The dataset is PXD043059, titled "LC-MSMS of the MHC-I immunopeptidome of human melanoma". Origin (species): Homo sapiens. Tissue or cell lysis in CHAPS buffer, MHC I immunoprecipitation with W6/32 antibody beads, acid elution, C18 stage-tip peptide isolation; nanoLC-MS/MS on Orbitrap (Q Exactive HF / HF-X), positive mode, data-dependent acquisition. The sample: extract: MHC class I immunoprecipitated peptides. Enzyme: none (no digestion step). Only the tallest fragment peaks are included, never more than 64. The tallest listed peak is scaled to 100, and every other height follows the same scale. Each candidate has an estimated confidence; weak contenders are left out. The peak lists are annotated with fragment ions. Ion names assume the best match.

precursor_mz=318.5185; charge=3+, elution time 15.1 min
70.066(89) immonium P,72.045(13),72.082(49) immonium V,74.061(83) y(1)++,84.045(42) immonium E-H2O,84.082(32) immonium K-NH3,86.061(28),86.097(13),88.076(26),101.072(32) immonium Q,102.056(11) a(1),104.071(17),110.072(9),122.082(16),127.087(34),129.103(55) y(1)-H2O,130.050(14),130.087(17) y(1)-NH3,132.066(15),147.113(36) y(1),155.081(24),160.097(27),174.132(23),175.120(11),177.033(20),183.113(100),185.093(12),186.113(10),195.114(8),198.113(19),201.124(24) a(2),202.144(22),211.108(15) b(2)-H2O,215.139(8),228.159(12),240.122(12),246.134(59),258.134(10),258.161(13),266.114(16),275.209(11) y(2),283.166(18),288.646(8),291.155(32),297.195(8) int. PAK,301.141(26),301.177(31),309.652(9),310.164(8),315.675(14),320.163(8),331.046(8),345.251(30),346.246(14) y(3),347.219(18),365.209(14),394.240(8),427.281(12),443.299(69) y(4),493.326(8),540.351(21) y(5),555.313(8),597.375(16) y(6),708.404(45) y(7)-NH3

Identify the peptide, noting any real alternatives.
EVQGPPAKK
Conf.: secure

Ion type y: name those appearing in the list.
y1, y2, y3, y4, y5 and y6.